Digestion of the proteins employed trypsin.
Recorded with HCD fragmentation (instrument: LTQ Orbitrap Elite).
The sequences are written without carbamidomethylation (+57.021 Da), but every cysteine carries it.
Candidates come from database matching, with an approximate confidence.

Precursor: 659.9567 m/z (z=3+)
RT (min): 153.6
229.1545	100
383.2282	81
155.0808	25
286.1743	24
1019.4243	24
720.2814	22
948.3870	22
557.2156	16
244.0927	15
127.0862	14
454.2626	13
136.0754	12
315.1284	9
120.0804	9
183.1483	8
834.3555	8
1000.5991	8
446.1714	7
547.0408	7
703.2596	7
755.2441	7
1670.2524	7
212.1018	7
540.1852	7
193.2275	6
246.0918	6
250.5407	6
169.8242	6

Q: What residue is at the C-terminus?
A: Leucine or isoleucine (L/I).

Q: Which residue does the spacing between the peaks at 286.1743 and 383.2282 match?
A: The gap amounts to 97.0539; the matching residue is proline (P) at residue mass 97.0528.

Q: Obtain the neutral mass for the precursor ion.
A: The expression (m/z − 1.00728) × 3 evaluates to 1976.848 Da.

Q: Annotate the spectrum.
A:
m/z 127.0862: int PG-CO
m/z 136.0754: imm Y
m/z 155.0808: int PG
m/z 212.1018: b2
m/z 229.1545: y2
m/z 244.0927: int NE
m/z 286.1743: y3
m/z 315.1284: int NEA
m/z 383.2282: y4
m/z 454.2626: y5
m/z 540.1852: b5-NH3
m/z 557.2156: b5
m/z 703.2596: b6-NH3
m/z 720.2814: b6
m/z 948.3870: b8
m/z 1019.4243: b9

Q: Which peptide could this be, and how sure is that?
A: NPTDEYLDAMMNEAPGPI (99%)

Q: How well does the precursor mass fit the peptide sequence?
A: The deviation from the calculated m/z of 659.9571 is -0.7 ppm.

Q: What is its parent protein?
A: Myosin regulatory light chain 12A (MYL12A, P19105), residues 63 to 80.